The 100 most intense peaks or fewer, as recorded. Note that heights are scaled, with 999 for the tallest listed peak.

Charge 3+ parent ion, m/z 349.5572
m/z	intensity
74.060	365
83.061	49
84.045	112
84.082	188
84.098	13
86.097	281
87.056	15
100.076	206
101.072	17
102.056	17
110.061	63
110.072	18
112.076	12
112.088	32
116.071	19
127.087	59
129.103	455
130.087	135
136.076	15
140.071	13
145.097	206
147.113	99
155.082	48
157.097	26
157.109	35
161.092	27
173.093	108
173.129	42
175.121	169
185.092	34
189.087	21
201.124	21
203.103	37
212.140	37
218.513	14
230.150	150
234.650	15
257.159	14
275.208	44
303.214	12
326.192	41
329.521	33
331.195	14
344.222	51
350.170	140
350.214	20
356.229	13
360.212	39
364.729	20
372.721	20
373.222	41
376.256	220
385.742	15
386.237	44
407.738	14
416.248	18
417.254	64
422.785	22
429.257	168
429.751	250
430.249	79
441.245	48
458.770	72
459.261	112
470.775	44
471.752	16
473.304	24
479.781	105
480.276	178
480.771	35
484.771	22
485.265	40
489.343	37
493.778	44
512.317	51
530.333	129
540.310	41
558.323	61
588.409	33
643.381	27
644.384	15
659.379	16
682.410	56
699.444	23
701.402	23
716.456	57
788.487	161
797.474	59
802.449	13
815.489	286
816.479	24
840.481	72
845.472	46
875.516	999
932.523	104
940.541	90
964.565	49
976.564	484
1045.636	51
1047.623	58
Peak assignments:
| m/z | ion |
|---|---|
| 147.113 | y1 |
| 74.060 | y1++ |
| 275.208 | y2 |
| 376.256 | y3 |
| 489.343 | y4 |
| 588.409 | y5 |
| 716.456 | y6 |
| 422.785 | y7++ |
| 473.304 | y8++ |
| 203.103 | b2 |
| 331.195 | b3 |
| 459.261 | b4 |
| 558.323 | b5 |
| 129.103 | y1-H2O |
| 130.087 | y1-NH3 |
| 699.444 | y6-NH3 |
| 185.092 | b2-H2O |
| 157.097 | b3-H2O++ |
| 441.245 | b4-H2O |
| 540.310 | b5-H2O |
| 530.333 | a5 |
| 356.229 | KQV internal |
| 84.045 | Q-NH3 immonium |
| 84.082 | K-NH3 immonium |
| 86.097 | L/I immonium |
| 101.072 | Q immonium |
Likeliest peptide: TTKQVITKK
Match confidence: 99%
Molecular formula: C46H87N13O14
Calculated monoisotopic mass: 1045.6495 Da
Error: +0.2 ppm
Backbone bonds with an ion: 8 of 8
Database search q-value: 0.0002
Protein's organism: Homo sapiens
Residues the ladder does not order: none

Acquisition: The biological material was derived from Homo sapiens. Note that the peptides were measured with no protease digestion. Data were collected on orbitrap.